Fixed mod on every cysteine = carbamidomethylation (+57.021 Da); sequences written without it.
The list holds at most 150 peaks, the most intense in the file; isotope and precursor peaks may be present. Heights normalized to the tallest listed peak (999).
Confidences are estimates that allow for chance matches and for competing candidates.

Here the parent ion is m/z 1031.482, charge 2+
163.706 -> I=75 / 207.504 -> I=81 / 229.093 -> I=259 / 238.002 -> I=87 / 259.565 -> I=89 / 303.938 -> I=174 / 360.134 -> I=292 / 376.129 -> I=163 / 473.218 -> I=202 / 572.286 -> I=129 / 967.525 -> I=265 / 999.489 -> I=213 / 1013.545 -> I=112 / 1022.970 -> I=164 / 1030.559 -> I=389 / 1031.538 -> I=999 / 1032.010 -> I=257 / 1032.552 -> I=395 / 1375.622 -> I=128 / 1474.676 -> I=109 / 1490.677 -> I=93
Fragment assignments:
  1490.677 y13
  229.093 b2
  360.134 b3
  473.218 b4
  572.286 b5
  1022.970 precursor-NH3++
Best hit: NNMIVVQGDKHQM(+15.99)MSEGK (less likely, 30%); NNMIVVQGDKHQMM(+15.99)SEGK (less likely, 30%)
Neutral mass: 2060.949 Da

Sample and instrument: This sample is of Mus musculus origin. Protein digestion was performed with trypsin. The fragmentation method was HCD, and the measurements were made on Q Exactive HF.